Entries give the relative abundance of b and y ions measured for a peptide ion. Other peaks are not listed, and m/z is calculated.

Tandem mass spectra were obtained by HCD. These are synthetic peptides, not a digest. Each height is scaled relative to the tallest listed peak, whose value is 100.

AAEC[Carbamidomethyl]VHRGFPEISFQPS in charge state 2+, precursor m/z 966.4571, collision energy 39
106.050 13 y1
143.081 21 b2
203.103 100 y2
272.124 12 b3
331.161 1 y3
432.155 10 b4
441.206 11 b8²⁺
478.230 2 y4
514.740 32 b9²⁺
531.223 5 b5
563.267 7 b10²⁺
627.788 43 b11²⁺
668.282 12 b6
684.330 7 b12²⁺
727.846 3 b13²⁺
824.383 18 b7
881.405 11 b8
1028.473 38 b9
1125.526 2 b10
1254.568 33 b11
1264.632 2 y11
1367.652 3 b12
1401.691 2 y12
1454.685 2 b13
1601.753 3 b14
1729.812 2 b15

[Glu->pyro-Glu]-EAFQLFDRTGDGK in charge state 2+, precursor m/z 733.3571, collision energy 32
147.113 24 y1
183.076 2 b2
204.134 85 y2
317.169 2 y6²⁺
319.161 25 y3
330.145 42 b3
376.183 12 y4
448.217 8 y8²⁺
458.203 67 b4
477.230 9 y5
504.759 15 y9²⁺
568.788 14 y10²⁺
571.287 19 b5
633.331 33 y6
642.323 11 y11²⁺
748.358 42 y7
895.427 100 y8
989.484 10 b8
1008.511 63 y9
1090.532 5 b9
1136.569 8 y10
1147.553 14 b10
1262.580 50 b11
1319.601 10 b12

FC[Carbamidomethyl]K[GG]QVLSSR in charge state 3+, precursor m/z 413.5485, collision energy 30
175.119 16 y1
231.637 3 y4²⁺
262.151 9 y2
275.626 1 b3²⁺
308.106 15 b2
339.655 3 b4²⁺
349.183 100 y3
389.189 1 b5²⁺
462.267 91 y4
466.270 2 y7²⁺
546.285 2 y8²⁺
550.244 7 b3
561.336 31 y5
678.303 10 b4
689.394 7 y6
777.371 5 b5

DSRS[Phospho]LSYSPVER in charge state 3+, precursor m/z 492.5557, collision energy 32
175.119 13 y1
250.645 40 y4²⁺
294.161 9 y5²⁺
304.162 9 y2
363.645 1 b6²⁺
403.230 23 y3
500.283 100 y4
526.166 2 b4
587.315 44 y5
639.250 2 b5
726.282 4 b6
750.378 12 y6
837.410 7 y7
889.345 2 b7

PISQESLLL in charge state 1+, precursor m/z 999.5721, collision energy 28
211.144 27 b2
298.176 27 b3
426.235 52 b4
555.277 94 b5
642.309 85 b6
755.393 100 b7
868.477 90 b8

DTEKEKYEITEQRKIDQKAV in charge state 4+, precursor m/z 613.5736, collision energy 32
118.086 35 y1
189.123 58 y2
217.082 46 b2
317.218 15 y3
346.124 8 b3
445.277 27 y4
447.714 19 b7²⁺
474.219 8 b4
476.944 8 y12³⁺
512.235 31 b8²⁺
543.325 23 y9²⁺
550.937 4 b13³⁺
560.304 12 y5
568.777 19 b9²⁺
574.312 15 y14³⁺
603.262 23 b5
607.846 19 y10²⁺
619.301 4 b10²⁺
631.330 8 b15³⁺
658.370 100 y11²⁺
660.025 4 y16³⁺
669.672 42 b16³⁺
683.822 8 b11²⁺
702.723 23 y17³⁺
714.912 62 y12²⁺
731.357 15 b6
745.737 19 y18³⁺
755.057 35 b18³⁺
778.736 12 b19³⁺
779.433 46 y13²⁺
860.965 12 y14²⁺
989.534 4 y16²⁺
1004.005 8 b16²⁺
1023.463 8 b8
1068.034 4 b17²⁺

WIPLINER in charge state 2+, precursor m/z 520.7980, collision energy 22
300.171 34 b2
371.216 100 y6²⁺
531.289 2 y4
644.373 1 y5
741.425 68 y6

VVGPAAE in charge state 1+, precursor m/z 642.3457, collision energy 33
148.060 6 y1
199.144 6 b2
219.098 21 y2
256.166 9 b3
290.135 7 y3
387.187 80 y4
424.255 8 b5
444.209 100 y5
495.293 17 b6
543.277 12 y6